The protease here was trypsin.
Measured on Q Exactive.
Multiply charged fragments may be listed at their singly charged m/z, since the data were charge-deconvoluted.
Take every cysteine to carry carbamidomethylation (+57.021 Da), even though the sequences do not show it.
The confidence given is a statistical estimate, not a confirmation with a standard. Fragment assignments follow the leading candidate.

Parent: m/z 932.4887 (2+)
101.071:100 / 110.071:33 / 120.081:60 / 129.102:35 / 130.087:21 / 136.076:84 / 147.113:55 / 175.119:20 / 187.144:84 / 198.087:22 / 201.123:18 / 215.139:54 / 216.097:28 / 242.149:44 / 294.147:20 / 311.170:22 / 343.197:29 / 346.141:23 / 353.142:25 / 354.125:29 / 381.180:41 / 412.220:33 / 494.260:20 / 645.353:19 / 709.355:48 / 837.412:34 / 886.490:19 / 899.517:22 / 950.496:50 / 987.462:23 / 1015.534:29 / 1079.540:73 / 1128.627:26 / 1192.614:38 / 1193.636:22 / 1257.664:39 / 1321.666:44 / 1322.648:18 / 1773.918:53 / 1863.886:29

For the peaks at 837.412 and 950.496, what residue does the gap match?
The match is leucine or isoleucine (L/I): gap 113.084, residue mass 113.084.

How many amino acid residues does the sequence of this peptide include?
Residue count: 16.

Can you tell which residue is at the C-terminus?
Lysine (K).

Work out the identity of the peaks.
- 101.071: imm(Q)
- 187.144: a2
- 1079.540: y9
- 147.113: y1
- 215.139: b2
- 950.496: y8
- 709.355: y6
- 242.149: internal-LQ
- 1321.666: y11
- 381.180: y3
- 1257.664: y11-CH4SO
- 1192.614: y10
- 129.102: y1-H2O
- 837.412: y7
- 412.220: b4-H2O
- 343.197: b3
- 1015.534: y9-CH4SO
- 216.097: internal-QS
- 1128.627: y10-CH4SO
- 198.087: internal-QS-H2O
- 130.087: y1-NH3
- 294.147: y2
- 494.260: y4
- 645.353: y6-CH4SO
- 201.123: internal-SL

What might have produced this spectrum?
TLQSLEIELQSQLSM(ox)K
Estimated confidence: 99%
Competing matches: none in contention